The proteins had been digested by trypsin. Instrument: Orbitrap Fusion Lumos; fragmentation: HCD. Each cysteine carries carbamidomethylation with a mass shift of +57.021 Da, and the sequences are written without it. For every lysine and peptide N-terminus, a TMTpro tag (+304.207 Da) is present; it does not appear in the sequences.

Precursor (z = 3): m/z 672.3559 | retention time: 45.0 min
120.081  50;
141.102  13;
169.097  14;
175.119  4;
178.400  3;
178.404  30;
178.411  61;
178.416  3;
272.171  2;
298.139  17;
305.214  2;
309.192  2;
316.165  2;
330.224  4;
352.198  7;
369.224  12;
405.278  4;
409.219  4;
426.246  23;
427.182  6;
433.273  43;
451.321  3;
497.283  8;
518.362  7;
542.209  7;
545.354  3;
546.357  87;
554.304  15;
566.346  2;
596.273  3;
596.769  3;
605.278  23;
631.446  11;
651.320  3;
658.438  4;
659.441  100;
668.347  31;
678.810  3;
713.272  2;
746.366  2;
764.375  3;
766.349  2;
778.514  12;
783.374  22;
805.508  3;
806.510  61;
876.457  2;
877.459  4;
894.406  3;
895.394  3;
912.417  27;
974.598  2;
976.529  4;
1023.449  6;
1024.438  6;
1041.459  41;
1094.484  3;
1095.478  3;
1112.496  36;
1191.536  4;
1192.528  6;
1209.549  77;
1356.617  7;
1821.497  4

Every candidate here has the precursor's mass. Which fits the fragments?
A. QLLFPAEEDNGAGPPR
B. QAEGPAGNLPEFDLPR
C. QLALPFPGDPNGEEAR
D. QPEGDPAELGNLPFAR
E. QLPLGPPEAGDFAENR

A: QLLFPAEEDNGAGPPR. Matching the b and y ions to the spectrum gives 20 for A, 3 for B, 5 for C, 2 for D and 3 for E.

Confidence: confident, 99%
Fragment assignments: 120.081: immonium F | 141.102: int. PA-CO | 169.097: int. PA | 175.119: y1 | 272.171: y2 | 298.139: int. PAE | 305.214: whole tag | 316.165: int. FPA | 352.198: y3-NH3 | 369.224: y3 | 405.278: a1 | 409.219: y4-NH3 | 426.246: y4 | 427.182: int. PAEE | 433.273: b1 | 497.283: y5 | 518.362: a2 | 542.209: int. PAEED | 546.357: b2 | 554.304: y6 | 596.273: y12-H2O^2 | 596.769: y12-NH3^2 | 605.278: y12^2 | 631.446: a3 | 651.320: y7-NH3 | 659.441: b3 | 668.347: y7 | 678.810: y13^2 | 766.349: y8-NH3 | 778.514: a4 | 783.374: y8 | 806.510: b4 | 894.406: y9-H2O | 895.394: y9-NH3 | 912.417: y9 | 974.598: b6 | 1023.449: y10-H2O | 1024.438: y10-NH3 | 1041.459: y10 | 1094.484: y11-H2O | 1095.478: y11-NH3 | 1112.496: y11 | 1191.536: y12-H2O | 1192.528: y12-NH3 | 1209.549: y12 | 1356.617: y13